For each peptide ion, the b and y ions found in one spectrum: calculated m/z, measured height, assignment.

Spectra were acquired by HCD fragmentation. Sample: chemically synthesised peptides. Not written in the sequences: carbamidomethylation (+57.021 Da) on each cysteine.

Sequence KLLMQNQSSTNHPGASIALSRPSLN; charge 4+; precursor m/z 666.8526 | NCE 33
```
133.061=100 <y1>;
242.186=8 <b2>;
246.145=8 <y2>;
333.177=1 <y3>;
337.185=2 <y6^2+>;
355.270=18 <b3>;
364.710=6 <b6^2+>;
393.727=4 <y7^2+>;
428.739=3 <b7^2+>;
429.246=5 <y8^2+>;
430.230=21 <y4>;
472.255=2 <b8^2+>;
486.311=13 <b4>;
586.331=14 <y5>;
614.369=9 <b5>;
641.859=2 <y13^2+>;
673.363=94 <y6>;
684.347=2 <y20^3+>;
691.846=14 <b12^2+>;
728.412=7 <b6>;
740.372=6 <b13^2+>;
745.727=9 <b21^3+>;
767.410=1 <y15^2+>;
768.883=4 <b14^2+>;
786.447=59 <y7>;
804.402=16 <b15^2+>;
807.089=9 <b23^3+>;
817.934=2 <y16^2+>;
844.783=7 <b24^3+>;
847.918=48 <b16^2+>;
856.471=4 <b7>;
857.484=39 <y8>;
861.450=9 <y17^2+>;
904.460=13 <b17^2+>;
904.966=22 <y18^2+>;
939.978=18 <b18^2+>;
943.503=2 <b8>;
1245.626=4 <b11>;
1282.711=5 <y13>;
1382.685=6 <b12>
```

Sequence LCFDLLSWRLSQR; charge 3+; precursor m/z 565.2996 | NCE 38
```
175.119=19 <y1>;
274.122=17 <b2>;
303.178=2 <y2>;
390.210=5 <y3>;
423.241=3 <y6^2+>;
466.757=10 <y7^2+>;
503.294=8 <y4>;
523.299=14 <y8^2+>;
536.217=3 <b4>;
579.841=76 <y9^2+>;
637.354=42 <y10^2+>;
710.888=100 <y11^2+>;
790.904=60 <y12^2+>;
932.506=2 <y7>
```

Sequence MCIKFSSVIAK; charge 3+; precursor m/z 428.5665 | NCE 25
```
147.113=30 <y1>;
218.150=12 <y2>;
292.078=13 <b2>;
331.234=12 <y3>;
405.162=3 <b3>;
430.302=7 <y4>;
440.269=13 <y8^2+>;
496.811=16 <y9^2+>;
517.334=8 <y5>;
576.826=100 <y10^2+>;
604.366=14 <y6>;
751.435=20 <y7>;
854.390=2 <b7>;
879.530=7 <y8>;
953.458=4 <b8>
```

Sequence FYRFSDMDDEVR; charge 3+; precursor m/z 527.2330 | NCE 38
```
175.119=46 <y1>;
234.124=1 <b3^2+>;
259.632=1 <y4^2+>;
274.187=81 <y2>;
311.139=5 <b2>;
403.230=55 <y3>;
408.687=5 <b6^2+>;
467.240=17 <b3>;
518.257=73 <y4>;
614.309=5 <b4>;
633.284=92 <y5>;
635.280=18 <y10^2+>;
701.341=7 <b5>;
716.812=26 <y11^2+>;
764.324=21 <y6>;
816.367=100 <b6>;
879.351=6 <y7>;
947.408=3 <b7>;
966.383=4 <y8>;
1062.435=3 <b8>;
1113.452=3 <y9>;
1177.462=1 <b9>
```

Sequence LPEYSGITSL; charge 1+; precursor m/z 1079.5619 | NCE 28
```
211.144=11 <b2>;
219.134=2 <y2>;
320.182=9 <y3>;
340.187=26 <b3>;
433.266=1 <y4>;
490.287=1 <y5>;
503.250=28 <b4>;
577.319=8 <y6>;
590.282=32 <b5>;
647.304=100 <b6>;
740.383=15 <y7>;
760.388=94 <b7>;
861.435=36 <b8>;
869.425=2 <y8>;
948.467=22 <b9>;
966.478=34 <y9>
```

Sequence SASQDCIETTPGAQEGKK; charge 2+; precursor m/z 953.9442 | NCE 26
```
461.272=9 <y4>;
489.194=13 <b5>;
762.309=11 <b7>;
767.364=8 <y14^2+>;
814.442=100 <y8>;
874.910=43 <y16^2+>;
915.489=29 <y9>;
1016.537=37 <y10>;
1093.447=9 <b10>;
1145.580=48 <y11>;
1258.664=14 <y12>;
1418.694=18 <y13>;
1533.721=12 <y14>
```

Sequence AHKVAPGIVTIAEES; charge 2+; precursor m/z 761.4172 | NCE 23
```
106.050=3 <y1>;
209.103=14 <b2>;
235.092=11 <y2>;
337.198=6 <b3>;
364.135=9 <y3>;
387.735=1 <b8^2+>;
435.172=16 <y4>;
436.267=12 <b4>;
437.269=5 <b9^2+>;
487.793=23 <b10^2+>;
507.304=44 <b5>;
544.335=20 <b11^2+>;
548.256=6 <y5>;
579.853=35 <b12^2+>;
604.357=2 <b6>;
644.375=70 <b13^2+>;
649.304=10 <y6>;
661.378=1 <b7>;
708.896=100 <b14^2+>;
725.899=3 <y14^2+>;
748.372=7 <y7>;
774.462=16 <b8>;
873.531=19 <b9>;
974.578=8 <b10>;
1015.531=24 <y10>;
1086.568=5 <y11>;
1087.662=18 <b11>;
1158.699=12 <b12>;
1185.636=2 <y12>;
1287.742=7 <b13>;
1313.731=5 <y13>
```

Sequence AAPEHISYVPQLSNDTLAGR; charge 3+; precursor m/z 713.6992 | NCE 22
```
143.081=2 <b2>;
175.119=1 <y1>;
232.140=4 <y2>;
303.178=5 <y3>;
373.693=1 <y7^2+>;
416.262=4 <y4>;
417.209=2 <y8^2+>;
435.211=3 <b8^2+>;
473.751=5 <y9^2+>;
484.745=5 <b9^2+>;
506.236=1 <b5>;
517.309=6 <y5>;
533.272=3 <b10^2+>;
537.781=1 <y10^2+>;
586.307=100 <y11^2+>;
597.301=10 <b11^2+>;
619.320=4 <b6>;
632.336=6 <y6>;
635.841=4 <y12^2+>;
653.843=7 <b12^2+>;
697.359=3 <b13^2+>;
706.352=2 <b7>;
746.379=12 <y7>;
811.894=1 <b15^2+>;
833.411=27 <y8>;
862.418=1 <b16^2+>;
869.415=9 <b8>;
946.495=12 <y9>;
950.482=2 <y17^2+>;
954.479=1 <b18^2+>;
968.484=47 <b9>;
999.008=1 <y18^2+>;
1074.554=2 <y10>;
1171.607=8 <y11>;
1193.595=3 <b11>;
1306.679=1 <b12>
```

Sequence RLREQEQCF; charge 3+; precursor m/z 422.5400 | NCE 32
```
166.086=38 <y1>;
270.192=4 <b2>;
278.172=6 <b4^2+>;
326.117=5 <y2>;
342.201=18 <b5^2+>;
406.722=83 <b6^2+>;
426.294=3 <b3>;
470.752=100 <b7^2+>;
550.767=13 <b8^2+>;
555.336=3 <b4>
```